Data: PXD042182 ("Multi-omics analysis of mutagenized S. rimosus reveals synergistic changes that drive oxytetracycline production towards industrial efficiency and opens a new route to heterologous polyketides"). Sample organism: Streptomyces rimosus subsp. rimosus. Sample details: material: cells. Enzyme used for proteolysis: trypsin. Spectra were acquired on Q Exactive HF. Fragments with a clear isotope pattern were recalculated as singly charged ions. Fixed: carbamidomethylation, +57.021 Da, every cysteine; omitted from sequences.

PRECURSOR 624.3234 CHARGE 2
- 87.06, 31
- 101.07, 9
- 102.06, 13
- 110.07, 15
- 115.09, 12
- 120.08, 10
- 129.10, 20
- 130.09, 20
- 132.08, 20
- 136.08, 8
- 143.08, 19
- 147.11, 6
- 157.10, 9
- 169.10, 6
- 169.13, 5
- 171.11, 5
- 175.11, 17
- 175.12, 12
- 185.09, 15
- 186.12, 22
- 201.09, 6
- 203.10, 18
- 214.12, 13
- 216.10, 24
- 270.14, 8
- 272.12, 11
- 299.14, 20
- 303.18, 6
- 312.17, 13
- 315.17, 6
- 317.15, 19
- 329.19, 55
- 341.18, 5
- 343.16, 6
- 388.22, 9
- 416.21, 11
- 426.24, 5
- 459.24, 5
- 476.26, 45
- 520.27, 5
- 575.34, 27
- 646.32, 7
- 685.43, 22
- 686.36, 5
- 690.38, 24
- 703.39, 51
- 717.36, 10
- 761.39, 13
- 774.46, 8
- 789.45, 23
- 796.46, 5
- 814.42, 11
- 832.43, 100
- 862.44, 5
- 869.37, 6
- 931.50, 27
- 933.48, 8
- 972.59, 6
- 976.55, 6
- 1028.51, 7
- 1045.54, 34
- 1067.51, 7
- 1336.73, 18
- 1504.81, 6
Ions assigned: {"y1 +R": 175.12, "y3 +PG": 329.19, "y4 +F": 476.26, "y5 +V": 575.34, "y6 +Q": 703.39, "y7 +E": 832.43, "y8 +V": 931.50, "y9 +N": 1045.54, "b2 +TT": 203.10, "b3 +N": 317.15, "b4 +V": 416.21, "y3-NH3": 312.17, "y4-NH3": 459.24, "y6-NH3": 686.36, "y7-H2O": 814.42, "y9-NH3": 1028.51, "b2-H2O": 185.09, "b3-H2O": 299.14, "a2": 175.11, "a4": 388.22, "internal NV-CO": 186.12, "internal NV": 214.12, "internal TN": 216.10, "internal TNV": 315.17, "internal NVE": 343.16, "immonium N": 87.06, "immonium Q": 101.07, "immonium E": 102.06, "immonium F": 120.08}
Proposed peptide: TTNVEQVFPGR [99%]
Mods: none | Elemental formula: C54H86N16O18 | Cleavages seen: 8 of 10 | Protein match: Glycerophosphoryl diester phosphodiesterase (ugpQ4, A0ABY3ZA53) | Taxon: Streptomyces rimosus